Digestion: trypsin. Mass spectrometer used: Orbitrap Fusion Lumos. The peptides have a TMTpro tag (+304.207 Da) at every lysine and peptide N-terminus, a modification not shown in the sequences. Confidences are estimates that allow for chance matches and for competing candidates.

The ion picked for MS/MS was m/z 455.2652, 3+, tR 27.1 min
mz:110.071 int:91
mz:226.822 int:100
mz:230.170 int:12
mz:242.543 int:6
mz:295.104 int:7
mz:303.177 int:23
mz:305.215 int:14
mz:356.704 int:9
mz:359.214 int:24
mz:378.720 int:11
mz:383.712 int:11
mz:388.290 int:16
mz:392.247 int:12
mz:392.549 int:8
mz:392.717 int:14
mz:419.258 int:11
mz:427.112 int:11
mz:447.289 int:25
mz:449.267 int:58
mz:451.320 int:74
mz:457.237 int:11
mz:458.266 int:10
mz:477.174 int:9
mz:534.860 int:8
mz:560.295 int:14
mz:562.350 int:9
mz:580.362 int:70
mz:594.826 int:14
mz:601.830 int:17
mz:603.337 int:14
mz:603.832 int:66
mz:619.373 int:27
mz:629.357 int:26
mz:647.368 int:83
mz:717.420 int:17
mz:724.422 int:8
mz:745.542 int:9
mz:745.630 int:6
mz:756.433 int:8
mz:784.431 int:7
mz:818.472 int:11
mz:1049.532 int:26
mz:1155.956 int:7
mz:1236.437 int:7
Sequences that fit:
1. SGPTHEK (prob. 0.99)
Modified residues: only the fixed ones | Elemental formula: C47[13C]14H100N12[15N]4O18 | Explained intensity: 56% | Cleavage: one end was not made by the enzyme | Order not shown by the fragments: none
Fragment assignments:
mz:110.071 int:91 <imm H>
mz:226.822 int:100 <unassigned>
mz:230.170 int:12 <unassigned>
mz:242.543 int:6 <unassigned>
mz:295.104 int:7 <unassigned>
mz:303.177 int:23 <unassigned>
mz:305.215 int:14 <whole tag>
mz:356.704 int:9 <unassigned>
mz:359.214 int:24 <y3++>
mz:378.720 int:11 <unassigned>
mz:383.712 int:11 <b5-H2O++>
mz:388.290 int:16 <unassigned>
mz:392.247 int:12 <b1+>
mz:392.549 int:8 <unassigned>
mz:392.717 int:14 <b5++>
mz:419.258 int:11 <unassigned>
mz:427.112 int:11 <unassigned>
mz:447.289 int:25 <unassigned>
mz:449.267 int:58 <b2+>
mz:451.320 int:74 <y1+>
mz:457.237 int:11 <b6++>
mz:458.266 int:10 <y5++>
mz:477.174 int:9 <unassigned>
mz:534.860 int:8 <unassigned>
mz:560.295 int:14 <unassigned>
mz:562.350 int:9 <y2-H2O+>
mz:580.362 int:70 <y2+>
mz:594.826 int:14 <unassigned>
mz:601.830 int:17 <unassigned>
mz:603.337 int:14 <unassigned>
mz:603.832 int:66 <unassigned>
mz:619.373 int:27 <a4+>
mz:629.357 int:26 <b4-H2O+>
mz:647.368 int:83 <b4+>
mz:717.420 int:17 <y3+>
mz:724.422 int:8 <unassigned>
mz:745.542 int:9 <unassigned>
mz:745.630 int:6 <unassigned>
mz:756.433 int:8 <a5+>
mz:784.431 int:7 <b5+>
mz:818.472 int:11 <y4+>
mz:1049.532 int:26 <unassigned>
mz:1155.956 int:7 <unassigned>
mz:1236.437 int:7 <unassigned>